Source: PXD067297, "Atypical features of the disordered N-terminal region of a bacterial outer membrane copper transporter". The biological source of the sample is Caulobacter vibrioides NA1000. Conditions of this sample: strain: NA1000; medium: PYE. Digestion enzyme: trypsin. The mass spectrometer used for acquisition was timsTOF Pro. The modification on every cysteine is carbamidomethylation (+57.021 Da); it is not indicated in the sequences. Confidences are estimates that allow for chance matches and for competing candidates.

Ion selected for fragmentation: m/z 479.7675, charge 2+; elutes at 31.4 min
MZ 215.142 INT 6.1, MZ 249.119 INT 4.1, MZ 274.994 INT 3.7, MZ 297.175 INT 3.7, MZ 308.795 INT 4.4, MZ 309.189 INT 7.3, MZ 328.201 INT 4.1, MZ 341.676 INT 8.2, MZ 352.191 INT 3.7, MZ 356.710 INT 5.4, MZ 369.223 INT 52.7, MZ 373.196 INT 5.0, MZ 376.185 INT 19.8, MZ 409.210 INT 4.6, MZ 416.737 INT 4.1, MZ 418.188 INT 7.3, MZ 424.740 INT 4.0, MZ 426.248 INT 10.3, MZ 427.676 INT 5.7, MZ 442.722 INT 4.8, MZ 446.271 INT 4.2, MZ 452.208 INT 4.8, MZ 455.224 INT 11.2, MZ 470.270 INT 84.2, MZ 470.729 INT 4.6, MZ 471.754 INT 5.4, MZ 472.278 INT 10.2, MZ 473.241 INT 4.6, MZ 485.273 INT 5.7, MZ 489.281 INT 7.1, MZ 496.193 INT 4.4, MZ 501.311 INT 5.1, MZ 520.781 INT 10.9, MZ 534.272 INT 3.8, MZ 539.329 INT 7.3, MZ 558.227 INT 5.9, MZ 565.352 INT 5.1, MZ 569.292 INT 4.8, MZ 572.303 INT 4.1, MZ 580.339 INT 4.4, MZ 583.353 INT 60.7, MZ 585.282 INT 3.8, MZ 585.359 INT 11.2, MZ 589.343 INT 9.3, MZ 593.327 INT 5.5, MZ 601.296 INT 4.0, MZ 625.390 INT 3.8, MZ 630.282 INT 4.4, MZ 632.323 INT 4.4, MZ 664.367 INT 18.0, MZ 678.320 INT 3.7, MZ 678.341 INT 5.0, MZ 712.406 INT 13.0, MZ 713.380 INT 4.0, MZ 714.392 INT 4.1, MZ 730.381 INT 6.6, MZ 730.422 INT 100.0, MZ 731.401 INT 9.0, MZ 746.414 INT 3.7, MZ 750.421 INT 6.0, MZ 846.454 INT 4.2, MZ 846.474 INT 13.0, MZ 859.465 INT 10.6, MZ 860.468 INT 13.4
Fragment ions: 356.710 -> y6-H2O²⁺ | 369.223 -> y3 | 376.185 -> b3 | 470.270 -> y4 | 572.303 -> b5-H2O | 583.353 -> y5 | 712.406 -> y6-H2O | 730.422 -> y6 | 859.465 -> y7
Leading candidate: VEFLTPPR
Conf.: secure
Other candidates: none close
Calculated monoisotopic mass: 957.5284 Da
Error: -8.3 ppm
Share of listed intensity explained: 51%
From protein: Tim44-like domain protein (CCNA_03857, A0A0H3CE89)
Location: 126-133
Order not fixed by the main ion series: P6-R8